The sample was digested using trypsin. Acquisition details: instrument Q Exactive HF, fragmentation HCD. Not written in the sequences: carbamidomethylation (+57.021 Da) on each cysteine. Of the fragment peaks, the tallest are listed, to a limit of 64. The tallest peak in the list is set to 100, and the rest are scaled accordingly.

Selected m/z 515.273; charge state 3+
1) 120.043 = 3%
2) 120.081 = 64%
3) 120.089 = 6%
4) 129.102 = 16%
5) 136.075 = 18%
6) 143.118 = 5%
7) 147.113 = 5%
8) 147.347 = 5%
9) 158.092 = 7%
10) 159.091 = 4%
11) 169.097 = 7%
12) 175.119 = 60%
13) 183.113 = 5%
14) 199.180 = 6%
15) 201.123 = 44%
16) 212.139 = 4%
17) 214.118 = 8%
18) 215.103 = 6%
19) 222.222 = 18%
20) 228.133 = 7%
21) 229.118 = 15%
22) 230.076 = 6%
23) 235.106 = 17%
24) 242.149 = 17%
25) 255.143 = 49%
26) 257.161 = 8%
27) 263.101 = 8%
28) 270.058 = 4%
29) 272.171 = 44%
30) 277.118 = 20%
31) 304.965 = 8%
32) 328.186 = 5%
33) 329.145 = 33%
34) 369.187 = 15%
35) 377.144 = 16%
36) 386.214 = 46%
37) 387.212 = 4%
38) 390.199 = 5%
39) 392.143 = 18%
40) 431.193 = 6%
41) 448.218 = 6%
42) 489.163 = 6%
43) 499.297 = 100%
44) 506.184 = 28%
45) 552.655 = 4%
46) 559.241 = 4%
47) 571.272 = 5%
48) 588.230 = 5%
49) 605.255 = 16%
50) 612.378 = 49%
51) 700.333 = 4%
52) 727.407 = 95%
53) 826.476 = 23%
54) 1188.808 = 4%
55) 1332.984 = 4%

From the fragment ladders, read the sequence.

Precursor: m/z 515.273; charge: 3+; neutral mass: 1542.797 Da.

The y-ion series, read from the C-terminus, with a start of 19.018 (water plus a proton):
y1 175.119: +156.101 = R
y2 272.171: +97.052 = P
y3 386.214: +114.043 = N
y4 499.297: +113.083 = L/I
y5 612.378: +113.081 = L/I
y6 727.407: +115.029 = D
y7 826.476: +99.069 = V
The gap from the last y ion to the whole peptide (MH+) is 717.33, which corresponds to a gap that this step does not resolve

b ladder, read from the N-terminal end, beginning with a proton (1.007):
b2 214.118: +213.111 = possibly G + R, or N + V
b3 329.145: +115.027 = D
b5 605.255: +276.110 = possibly E + F

From b 605.255, y 826.476 and the neutral mass: 113.08 = L/I

Result: {213.111}D{276.110}LVDLLNPR, incomplete where a mass is shown. L is written for L/I.

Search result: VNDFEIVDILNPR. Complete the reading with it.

- VN: calculated 213.111, observed 213.111
- FE: calculated 276.111, observed 276.110
The whole peptide comes to 1542.804 Da, against 1542.797 measured.

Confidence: secure
Assigned peaks: immonium F = 120.081; y_1-NH3 = 158.092; y_1 = 175.119; DI-CO internal = 201.123; b_2 = 214.118; VD internal = 215.103; LN internal = 228.133; DI internal = 229.118; ND internal = 230.076; DF-CO internal = 235.106; y_2-NH3 = 255.143; DF internal = 263.101; y_2 = 272.171; FE internal = 277.118; IVD internal = 328.186; b_3 = 329.145; y_3-NH3 = 369.187; NDF internal = 377.144; y_3 = 386.214; FEI internal = 390.199; DFE internal = 392.143; y_4 = 499.297; NDFE internal = 506.184; b_5-NH3 = 588.230; b_5 = 605.255; y_5 = 612.378; b_6-H2O = 700.333; y_6 = 727.407; y_7 = 826.476